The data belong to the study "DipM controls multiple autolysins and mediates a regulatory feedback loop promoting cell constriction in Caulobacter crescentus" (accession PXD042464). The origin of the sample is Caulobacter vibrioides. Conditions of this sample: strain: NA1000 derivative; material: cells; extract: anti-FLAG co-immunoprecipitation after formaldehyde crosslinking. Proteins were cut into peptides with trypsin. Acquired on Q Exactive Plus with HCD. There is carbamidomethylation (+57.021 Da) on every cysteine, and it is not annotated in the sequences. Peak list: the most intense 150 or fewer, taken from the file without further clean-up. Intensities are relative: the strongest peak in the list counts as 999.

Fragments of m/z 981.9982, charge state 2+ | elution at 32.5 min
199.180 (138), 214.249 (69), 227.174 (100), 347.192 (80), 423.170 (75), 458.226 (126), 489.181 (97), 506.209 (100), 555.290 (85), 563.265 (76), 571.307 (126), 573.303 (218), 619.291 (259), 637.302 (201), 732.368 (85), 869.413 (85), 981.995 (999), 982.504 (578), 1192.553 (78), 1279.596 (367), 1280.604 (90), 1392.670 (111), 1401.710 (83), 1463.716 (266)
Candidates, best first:
1) LIDSAALSSGDKELSEAEK | 90%
Modifications: none | Molecular formula: C82H139N21O34 | Calculated monoisotopic mass: 1961.9793 Da | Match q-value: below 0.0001 | Organism: Caulobacter vibrioides | Measured neutral mass: 1961.982 Da | Stretches of unproven order: D3-A5, S9-L14, S15-E16, A17-K19
Identified fragments: 199.180 = a2, 227.174 = b2, 347.192 = y3, 458.226 = y4-H2O, 563.265 = y5, 571.307 = b6, 732.368 = y14²⁺, 981.995 = prec²⁺, 982.504 = prec²⁺ isotope, 1192.553 = y11, 1279.596 = y12, 1280.604 = y12 isotope, 1392.670 = y13, 1463.716 = y14